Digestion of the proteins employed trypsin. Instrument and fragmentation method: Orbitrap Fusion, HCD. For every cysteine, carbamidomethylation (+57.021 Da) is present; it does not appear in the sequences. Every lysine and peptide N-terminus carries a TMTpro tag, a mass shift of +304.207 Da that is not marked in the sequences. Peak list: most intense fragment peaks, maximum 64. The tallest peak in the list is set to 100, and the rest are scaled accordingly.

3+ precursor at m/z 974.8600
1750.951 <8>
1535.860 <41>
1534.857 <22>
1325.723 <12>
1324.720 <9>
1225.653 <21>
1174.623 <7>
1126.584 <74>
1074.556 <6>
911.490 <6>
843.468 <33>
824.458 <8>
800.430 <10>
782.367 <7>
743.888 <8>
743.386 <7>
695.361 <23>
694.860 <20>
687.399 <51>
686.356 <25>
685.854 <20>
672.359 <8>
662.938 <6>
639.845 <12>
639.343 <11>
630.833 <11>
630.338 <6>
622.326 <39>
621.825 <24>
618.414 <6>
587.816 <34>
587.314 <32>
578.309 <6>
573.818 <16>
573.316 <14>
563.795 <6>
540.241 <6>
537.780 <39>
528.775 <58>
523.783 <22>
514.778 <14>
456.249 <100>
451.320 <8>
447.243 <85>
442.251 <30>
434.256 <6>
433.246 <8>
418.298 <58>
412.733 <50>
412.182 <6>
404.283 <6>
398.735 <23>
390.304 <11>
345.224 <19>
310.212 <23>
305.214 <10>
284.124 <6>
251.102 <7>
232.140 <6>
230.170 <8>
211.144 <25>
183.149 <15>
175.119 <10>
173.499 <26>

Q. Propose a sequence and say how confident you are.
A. LPGDHSYVSQPLVVPADQQLEIGR [99%]

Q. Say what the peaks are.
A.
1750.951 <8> [?]
1535.860 <41> [?]
1534.857 <22> [y14]
1325.723 <12> [y12 isotope]
1324.720 <9> [y12]
1225.653 <21> [y11]
1174.623 <7> [?]
1126.584 <74> [y10]
1074.556 <6> [b7]
911.490 <6> [b6]
843.468 <33> [y7]
824.458 <8> [b5]
800.430 <10> [?]
782.367 <7> [?]
743.888 <8> [b11 2+ isotope]
743.386 <7> [b11 2+]
695.361 <23> [b10 2+ isotope]
694.860 <20> [b10 2+]
687.399 <51> [b4]
686.356 <25> [b10-H2O 2+ isotope]
685.854 <20> [b10-H2O 2+]
672.359 <8> [?]
662.938 <6> [?]
639.845 <12> [?]
639.343 <11> [?]
630.833 <11> [b9 2+]
630.338 <6> [?]
622.326 <39> [?]
621.825 <24> [b9-H2O 2+]
618.414 <6> [?]
587.816 <34> [b8 2+ isotope]
587.314 <32> [b8 2+]
578.309 <6> [b8-H2O 2+]
573.818 <16> [?]
573.316 <14> [?]
563.795 <6> [y10 2+]
540.241 <6> [PADQQ internal]
537.780 <39> [b7 2+]
528.775 <58> [b7-H2O 2+]
523.783 <22> [?]
514.778 <14> [?]
456.249 <100> [b6 2+]
451.320 <8> [?]
447.243 <85> [b6-H2O 2+]
442.251 <30> [?]
434.256 <6> [?]
433.246 <8> [?]
418.298 <58> [b1]
412.733 <50> [b5 2+]
412.182 <6> [PADQ internal]
404.283 <6> [?]
398.735 <23> [?]
390.304 <11> [a1]
345.224 <19> [y3]
310.212 <23> [PLV internal]
305.214 <10> [tag ion]
284.124 <6> [PAD internal]
251.102 <7> [SY internal]
232.140 <6> [y2]
230.170 <8> [?]
211.144 <25> [PL internal]
183.149 <15> [PL-CO internal]
175.119 <10> [y1]
173.499 <26> [?]

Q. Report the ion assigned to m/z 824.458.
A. The signal at m/z 824.458 is annotated b5: the first 5 residues (LPGDH), charge 1+.